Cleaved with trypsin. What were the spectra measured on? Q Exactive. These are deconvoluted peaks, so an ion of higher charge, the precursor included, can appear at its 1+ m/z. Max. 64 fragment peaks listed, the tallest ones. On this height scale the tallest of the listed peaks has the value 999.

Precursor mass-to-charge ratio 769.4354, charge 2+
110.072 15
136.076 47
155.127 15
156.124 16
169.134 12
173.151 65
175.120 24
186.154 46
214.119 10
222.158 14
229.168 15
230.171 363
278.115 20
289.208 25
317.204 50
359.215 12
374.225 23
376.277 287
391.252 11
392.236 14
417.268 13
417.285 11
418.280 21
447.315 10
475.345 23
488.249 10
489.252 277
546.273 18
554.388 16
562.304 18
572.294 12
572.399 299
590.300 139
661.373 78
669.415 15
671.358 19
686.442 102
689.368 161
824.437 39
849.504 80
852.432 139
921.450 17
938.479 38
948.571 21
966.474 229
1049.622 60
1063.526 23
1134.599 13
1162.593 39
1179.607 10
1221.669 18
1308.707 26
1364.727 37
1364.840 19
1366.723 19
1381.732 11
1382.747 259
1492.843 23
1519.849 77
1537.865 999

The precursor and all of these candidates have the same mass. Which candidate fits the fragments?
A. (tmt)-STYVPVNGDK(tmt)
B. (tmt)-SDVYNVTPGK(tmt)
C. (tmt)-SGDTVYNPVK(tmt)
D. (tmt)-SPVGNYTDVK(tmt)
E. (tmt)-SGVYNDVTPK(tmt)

Answer C: (tmt)-SGDTVYNPVK(tmt). Totals of matched b and y ions: 4 for A, 4 for B, 17 for C, 6 for D and 5 for E.

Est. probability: 99%
Fragment annotation: 376.277: y_1+ | 475.345: y_2+ | 572.399: y_3+ | 686.442: y_4+ | 849.504: y_5+ | 948.571: y_6+ | 1049.622: y_7+ | 1221.669: y_9+ | 317.204: b_1+ | 374.225: b_2+ | 489.252: b_3+ | 590.300: b_4+ | 689.368: b_5+ | 852.432: b_6+ | 966.474: b_7+ | 1063.526: b_8+ | 1162.593: b_9+ | 554.388: y_3-H2O+ | 669.415: y_4-NH3+ | 572.294: b_4-H2O+ | 671.358: b_5-H2O+ | 289.208: a_1+ | 562.304: a_4+ | 661.373: a_5+ | 824.437: a_6+ | 938.479: a_7+ | 1134.599: a_9+ | 1537.865: precursor+ | 278.115: internal YN | 136.076: immonium Y | 230.171: intact tag